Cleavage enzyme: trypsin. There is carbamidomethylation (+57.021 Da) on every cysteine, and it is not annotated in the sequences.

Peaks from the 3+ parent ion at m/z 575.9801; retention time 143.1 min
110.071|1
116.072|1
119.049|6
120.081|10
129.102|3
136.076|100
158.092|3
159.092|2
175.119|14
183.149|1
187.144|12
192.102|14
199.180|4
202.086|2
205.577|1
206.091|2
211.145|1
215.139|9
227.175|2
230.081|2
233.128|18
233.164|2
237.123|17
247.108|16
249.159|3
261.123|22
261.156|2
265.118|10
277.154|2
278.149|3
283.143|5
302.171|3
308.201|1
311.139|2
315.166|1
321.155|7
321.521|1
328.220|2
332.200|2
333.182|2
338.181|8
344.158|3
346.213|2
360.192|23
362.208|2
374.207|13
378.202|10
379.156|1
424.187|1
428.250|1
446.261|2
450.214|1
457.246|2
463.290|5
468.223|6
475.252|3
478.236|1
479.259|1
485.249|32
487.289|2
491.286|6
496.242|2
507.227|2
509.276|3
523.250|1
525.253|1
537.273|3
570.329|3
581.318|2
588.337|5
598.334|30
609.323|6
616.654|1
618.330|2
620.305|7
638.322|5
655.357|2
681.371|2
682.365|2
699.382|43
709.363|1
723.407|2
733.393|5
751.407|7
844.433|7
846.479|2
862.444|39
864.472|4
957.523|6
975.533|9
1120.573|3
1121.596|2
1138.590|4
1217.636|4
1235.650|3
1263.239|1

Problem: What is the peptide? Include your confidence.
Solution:
  YTLLPYLYTLFYR [99%]

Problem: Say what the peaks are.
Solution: 175.119 -> y1 | 338.181 -> y2 | 485.249 -> y3 | 598.334 -> y4 | 699.382 -> y5 | 862.444 -> y6 | 975.533 -> y7 | 1138.590 -> y8 | 1235.650 -> y9 | 618.330 -> y9++ | 265.118 -> b2 | 378.202 -> b3 | 491.286 -> b4 | 588.337 -> b5 | 751.407 -> b6 | 158.092 -> y1-NH3 | 321.155 -> y2-NH3 | 468.223 -> y3-NH3 | 681.371 -> y5-H2O | 844.433 -> y6-H2O | 957.523 -> y7-H2O | 479.259 -> y7-H2O++ | 1120.573 -> y8-H2O | 1217.636 -> y9-H2O | 609.323 -> y9-H2O++ | 247.108 -> b2-H2O | 360.192 -> b3-H2O | 570.329 -> b5-H2O | 733.393 -> b6-H2O | 846.479 -> b7-H2O | 237.123 -> a2 | 463.290 -> a4 | 723.407 -> a6 | 183.149 -> internal-LP-CO | 187.144 -> internal-TL-CO | 199.180 -> internal-LL-CO | 211.145 -> internal-LP | 215.139 -> internal-TL | 227.175 -> internal-LL | 233.128 -> internal-PY-CO | 249.159 -> internal-YL-CO | 261.123 -> internal-PY | 277.154 -> internal-YL | 283.143 -> internal-FY-CO | 311.139 -> internal-FY | 328.220 -> internal-TLL | 362.208 -> internal-TLF | 374.207 -> internal-LPY | 487.289 -> internal-LLPY | 537.273 -> internal-PYLY | 638.322 -> internal-PYLYT | 120.081 -> immonium F | 136.076 -> immonium Y

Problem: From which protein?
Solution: Sucrase-isomaltase, intestinal (Mgam, A0A571BF69), residues 691 to 703 (other genes whose proteins hold it: 1).